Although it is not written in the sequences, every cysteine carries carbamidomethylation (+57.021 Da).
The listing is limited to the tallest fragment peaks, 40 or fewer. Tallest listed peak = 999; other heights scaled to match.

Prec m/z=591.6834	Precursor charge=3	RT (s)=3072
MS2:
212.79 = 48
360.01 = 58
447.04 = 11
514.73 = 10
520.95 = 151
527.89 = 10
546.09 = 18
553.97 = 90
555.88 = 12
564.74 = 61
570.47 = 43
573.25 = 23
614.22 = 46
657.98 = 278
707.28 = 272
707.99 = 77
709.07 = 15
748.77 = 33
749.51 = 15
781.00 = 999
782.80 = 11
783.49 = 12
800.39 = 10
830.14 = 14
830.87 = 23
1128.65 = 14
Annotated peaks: 800.39 (y7), 564.74 (y10^2), 614.22 (y11^2), 657.98 (y12^2), 707.28 (y13^2), 781.00 (y14^2), 830.87 (y15^2), 553.97 (y15^3), 212.79 (b2), 360.01 (b3), 546.09 (b5), 520.95 (y14^3 or y9^2)
Plausible peptides:
1. IVM[Oxidation]VSVSQLIAEAIKR | firm
Modifications: oxidation on M3
Theoretical neutral mass: 1772.0230 Da
Explained intensity: 87%
Source protein: Ribose-phosphate pyrophosphokinase (prs, A0A2T5IPA8)
Location: 292-307
Protein's organism: Trichococcus patagoniensis
Precursor neutral mass: 1772.028 Da
Residues whose order the peaks leave open: S7-L9, I10-R16

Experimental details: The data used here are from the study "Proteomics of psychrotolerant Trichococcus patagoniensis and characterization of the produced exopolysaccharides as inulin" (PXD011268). The biological material was derived from Trichococcus patagoniensis. Recorded for this sample: strain: DSM 18806T; material: cells; treatment: growth at 30 °C; extract: French press lysate, in-gel tryptic digest; fraction: gel slice c. The proteins had been digested by trypsin. The peptide ions were fragmented by CID; the mass spectrometer was LTQ Orbitrap. Fragments were measured at unit resolution, so match them within 0.5 m/z.